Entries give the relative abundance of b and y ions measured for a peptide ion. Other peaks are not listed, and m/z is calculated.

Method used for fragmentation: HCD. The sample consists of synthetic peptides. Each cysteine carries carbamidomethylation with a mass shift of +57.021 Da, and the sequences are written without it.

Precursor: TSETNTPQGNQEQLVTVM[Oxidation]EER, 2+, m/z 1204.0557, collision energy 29
175.119|0.070 = y1
189.087|0.020 = b2
304.162|0.080 = y2
318.130|0.040 = b3
419.177|0.050 = b4
433.204|0.100 = y3
533.220|0.060 = b5
580.240|0.440 = y4
634.268|0.180 = b6
679.308|0.200 = y5
780.356|0.870 = y6
838.899|0.020 = y14²⁺
859.379|0.020 = b8
879.424|0.330 = y7
887.425|1.000 = y15²⁺
916.401|0.020 = b9
937.949|0.210 = y16²⁺
992.508|0.210 = y8
1045.495|0.010 = y18²⁺
1120.567|0.160 = y9
1158.502|0.040 = b11
1249.609|0.170 = y10
1287.545|0.020 = b12
1377.668|0.130 = y11
1415.603|0.020 = b13
1491.711|0.070 = y12
1528.687|0.040 = b14
1548.732|0.190 = y13
1627.756|0.040 = b15
1676.791|0.040 = y14
1773.844|0.520 = y15
1874.891|0.010 = y16

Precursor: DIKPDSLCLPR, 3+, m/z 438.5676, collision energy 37
175.119|0.320 = y1
229.118|0.030 = b2
272.172|0.520 = y2
357.213|0.030 = b3
385.208|0.030 = b7²⁺
385.256|0.320 = y3
454.266|0.030 = b4
545.286|1.000 = y4
569.293|0.080 = b5
570.292|0.020 = b10²⁺
656.325|0.130 = b6
658.370|0.050 = y5
745.403|0.050 = y6
769.409|0.020 = b7
860.429|0.030 = y7
957.482|0.070 = y8

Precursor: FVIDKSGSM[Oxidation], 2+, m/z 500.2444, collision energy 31
166.053|0.250 = y1
247.144|0.410 = b2
253.085|0.030 = y2
310.107|0.020 = y3
377.176|0.040 = y7²⁺
397.139|0.080 = y4
525.234|0.100 = y5
640.261|0.490 = y6
753.345|1.000 = y7
834.436|0.030 = b8